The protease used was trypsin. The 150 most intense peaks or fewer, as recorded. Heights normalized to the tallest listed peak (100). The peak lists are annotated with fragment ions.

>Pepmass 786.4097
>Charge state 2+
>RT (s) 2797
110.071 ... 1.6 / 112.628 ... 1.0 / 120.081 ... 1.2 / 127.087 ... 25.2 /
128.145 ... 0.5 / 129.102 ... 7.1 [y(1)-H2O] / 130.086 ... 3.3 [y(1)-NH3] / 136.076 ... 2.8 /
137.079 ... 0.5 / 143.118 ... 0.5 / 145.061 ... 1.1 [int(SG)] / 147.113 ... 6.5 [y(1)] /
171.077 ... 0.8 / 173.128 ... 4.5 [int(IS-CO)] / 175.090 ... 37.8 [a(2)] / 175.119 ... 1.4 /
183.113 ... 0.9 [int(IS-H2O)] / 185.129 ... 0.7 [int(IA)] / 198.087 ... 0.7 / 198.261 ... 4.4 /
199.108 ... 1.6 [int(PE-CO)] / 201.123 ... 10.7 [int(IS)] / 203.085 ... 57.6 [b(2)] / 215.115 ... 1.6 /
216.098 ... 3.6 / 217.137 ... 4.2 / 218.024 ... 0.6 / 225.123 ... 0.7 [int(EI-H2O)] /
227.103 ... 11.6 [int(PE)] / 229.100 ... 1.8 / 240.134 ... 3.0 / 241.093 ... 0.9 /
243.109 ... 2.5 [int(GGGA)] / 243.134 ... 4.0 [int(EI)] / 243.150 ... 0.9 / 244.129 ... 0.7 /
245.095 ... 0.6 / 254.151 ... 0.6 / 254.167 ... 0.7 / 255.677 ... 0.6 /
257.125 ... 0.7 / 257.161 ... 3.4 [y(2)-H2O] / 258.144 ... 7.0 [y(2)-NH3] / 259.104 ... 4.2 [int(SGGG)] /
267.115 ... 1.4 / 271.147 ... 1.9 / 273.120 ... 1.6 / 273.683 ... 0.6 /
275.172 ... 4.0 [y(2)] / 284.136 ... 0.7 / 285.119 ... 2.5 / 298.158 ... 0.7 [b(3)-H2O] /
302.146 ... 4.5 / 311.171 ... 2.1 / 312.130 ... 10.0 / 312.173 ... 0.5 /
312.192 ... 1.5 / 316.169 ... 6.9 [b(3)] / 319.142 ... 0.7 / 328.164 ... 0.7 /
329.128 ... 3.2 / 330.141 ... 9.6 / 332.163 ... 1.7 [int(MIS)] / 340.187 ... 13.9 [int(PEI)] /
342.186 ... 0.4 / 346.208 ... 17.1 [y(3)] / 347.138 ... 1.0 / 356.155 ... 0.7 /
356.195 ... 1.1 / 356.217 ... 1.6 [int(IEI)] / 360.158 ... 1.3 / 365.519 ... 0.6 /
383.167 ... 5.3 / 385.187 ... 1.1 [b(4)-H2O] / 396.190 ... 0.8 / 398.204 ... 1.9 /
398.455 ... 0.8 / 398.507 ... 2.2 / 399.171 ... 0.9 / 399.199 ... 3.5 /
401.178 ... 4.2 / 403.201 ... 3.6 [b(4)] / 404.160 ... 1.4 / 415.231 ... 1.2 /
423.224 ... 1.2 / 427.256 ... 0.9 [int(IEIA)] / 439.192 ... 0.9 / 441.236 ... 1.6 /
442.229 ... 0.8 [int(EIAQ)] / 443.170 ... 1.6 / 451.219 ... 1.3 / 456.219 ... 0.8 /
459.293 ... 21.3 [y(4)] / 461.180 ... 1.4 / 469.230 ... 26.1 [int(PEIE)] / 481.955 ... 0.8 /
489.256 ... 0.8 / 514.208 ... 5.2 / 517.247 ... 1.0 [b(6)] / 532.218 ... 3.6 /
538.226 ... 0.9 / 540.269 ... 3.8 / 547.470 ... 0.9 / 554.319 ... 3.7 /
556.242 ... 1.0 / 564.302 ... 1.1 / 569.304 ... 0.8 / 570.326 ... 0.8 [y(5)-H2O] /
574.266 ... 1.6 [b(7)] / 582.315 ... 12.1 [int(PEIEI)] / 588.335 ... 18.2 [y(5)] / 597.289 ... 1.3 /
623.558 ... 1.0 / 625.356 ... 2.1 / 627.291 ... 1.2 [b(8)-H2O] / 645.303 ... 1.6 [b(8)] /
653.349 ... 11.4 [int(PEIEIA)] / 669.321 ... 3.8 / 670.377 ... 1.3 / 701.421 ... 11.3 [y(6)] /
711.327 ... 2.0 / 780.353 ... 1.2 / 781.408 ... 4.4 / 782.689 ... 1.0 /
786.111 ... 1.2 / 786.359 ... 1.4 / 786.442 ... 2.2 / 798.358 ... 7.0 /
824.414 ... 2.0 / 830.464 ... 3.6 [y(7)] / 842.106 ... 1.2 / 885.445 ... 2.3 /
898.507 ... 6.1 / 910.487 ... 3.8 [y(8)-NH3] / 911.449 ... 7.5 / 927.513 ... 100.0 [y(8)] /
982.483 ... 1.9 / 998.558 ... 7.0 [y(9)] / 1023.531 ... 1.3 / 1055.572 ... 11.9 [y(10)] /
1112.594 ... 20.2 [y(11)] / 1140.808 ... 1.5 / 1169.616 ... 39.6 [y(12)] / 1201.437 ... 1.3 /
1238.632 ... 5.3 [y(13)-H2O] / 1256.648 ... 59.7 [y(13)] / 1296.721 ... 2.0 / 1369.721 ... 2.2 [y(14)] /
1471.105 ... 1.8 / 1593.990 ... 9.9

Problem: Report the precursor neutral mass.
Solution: Evaluating 2 × (m/z − 1.00728) gives 1570.805 Da.

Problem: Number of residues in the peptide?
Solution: 16 residues in total.

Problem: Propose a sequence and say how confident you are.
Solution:
* AMISGGGAPEIEIAQK	0.99

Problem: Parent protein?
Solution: T-complex protein 1 subunit delta (G4VHD9), residues 417 to 432.

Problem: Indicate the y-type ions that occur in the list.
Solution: y1, y2, y3, y4, y5, y6, y7, y8, y9, y10, y11, y12, y13 and y14.